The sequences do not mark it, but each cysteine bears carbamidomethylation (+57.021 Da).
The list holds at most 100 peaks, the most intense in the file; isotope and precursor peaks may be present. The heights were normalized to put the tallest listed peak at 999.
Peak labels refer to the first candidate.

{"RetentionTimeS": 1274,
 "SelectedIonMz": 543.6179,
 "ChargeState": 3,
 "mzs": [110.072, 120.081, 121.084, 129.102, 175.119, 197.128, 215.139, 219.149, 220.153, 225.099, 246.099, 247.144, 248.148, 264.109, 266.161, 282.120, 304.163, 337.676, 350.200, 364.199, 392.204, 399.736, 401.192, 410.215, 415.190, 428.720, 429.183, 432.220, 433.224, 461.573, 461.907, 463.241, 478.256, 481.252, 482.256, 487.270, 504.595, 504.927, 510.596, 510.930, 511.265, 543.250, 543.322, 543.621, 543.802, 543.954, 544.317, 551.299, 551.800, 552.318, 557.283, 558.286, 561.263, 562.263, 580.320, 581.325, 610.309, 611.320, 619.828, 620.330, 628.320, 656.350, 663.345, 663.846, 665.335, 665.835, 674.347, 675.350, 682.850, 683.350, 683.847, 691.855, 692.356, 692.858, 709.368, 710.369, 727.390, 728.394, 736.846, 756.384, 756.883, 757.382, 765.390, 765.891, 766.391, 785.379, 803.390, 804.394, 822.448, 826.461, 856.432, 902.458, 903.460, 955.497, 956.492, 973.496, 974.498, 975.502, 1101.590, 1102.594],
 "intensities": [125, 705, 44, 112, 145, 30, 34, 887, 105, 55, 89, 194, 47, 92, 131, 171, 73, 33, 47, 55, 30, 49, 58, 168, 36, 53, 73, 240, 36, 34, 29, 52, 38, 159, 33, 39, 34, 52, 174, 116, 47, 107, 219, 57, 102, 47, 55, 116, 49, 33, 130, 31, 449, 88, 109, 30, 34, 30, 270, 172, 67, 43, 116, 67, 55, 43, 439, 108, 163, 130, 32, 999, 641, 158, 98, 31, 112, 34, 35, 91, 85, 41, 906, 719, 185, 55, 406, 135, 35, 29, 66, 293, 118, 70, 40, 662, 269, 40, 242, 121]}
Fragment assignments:
y1: 175.119
y3: 432.220
y4: 561.263
y5: 674.347
y5²⁺: 337.676
y6: 803.390
y7: 902.458
y8: 973.496
y9: 1101.590
y9²⁺: 551.299
y10²⁺: 619.828
y12²⁺: 691.855
y12³⁺: 461.573
y13²⁺: 765.390
y13³⁺: 510.596
b2: 247.144
b3: 304.163
b6: 656.350
b7: 727.390
b7²⁺: 364.199
b8: 826.461
b9: 955.497
b9²⁺: 478.256
b12²⁺: 663.345
y3-NH3: 415.190
y4-H2O: 543.250
y6-H2O: 785.379
y12-H2O²⁺: 682.850
y13-H2O²⁺: 756.384
a2: 219.149
parent³⁺: 543.621
int SH: 225.099
int GSH-H2O: 264.109
int HK: 266.161
int GSH: 282.120
int GSHK: 410.215
immonium H: 110.072
immonium F: 120.081
immonium F isotope: 121.084
a2 isotope: 220.153
b2 isotope: 248.148
y3 isotope: 433.224
y12³⁺ isotope: 461.907
y13³⁺ isotope: 510.930
y13³⁺ 2nd isotope: 511.265
parent³⁺ isotope: 543.954
y9²⁺ isotope: 551.800
y4 isotope: 562.263
y10²⁺ isotope: 620.330
b12²⁺ isotope: 663.846
y5 isotope: 675.350
y12-H2O²⁺ isotope: 683.350
y12-H2O²⁺ 2nd isotope: 683.847
y12²⁺ isotope: 692.356
y12²⁺ 2nd isotope: 692.858
b7 isotope: 728.394
y13-H2O²⁺ isotope: 756.883
y13-H2O²⁺ 2nd isotope: 757.382
y13²⁺ isotope: 765.891
y13²⁺ 2nd isotope: 766.391
y6 isotope: 804.394
y7 isotope: 903.460
b9 isotope: 956.492
y8 isotope: 974.498
y8 2nd isotope: 975.502
y9 isotope: 1102.594
Peptide: VFGSHKAVEIEQER
Match confidence: 99%
Mods: none; Chemical formula: C71H113N21O23; Calculated monoisotopic mass: 1627.8318 Da; Precursor mass error: +0.0 ppm; Intensity explained: 86%; Neutral mass: 1627.832 Da; Residues the ladder does not order: none

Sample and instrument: Recorded for this sample: run type: standard. The method of fragmentation was HCD. Material: synthetic peptides.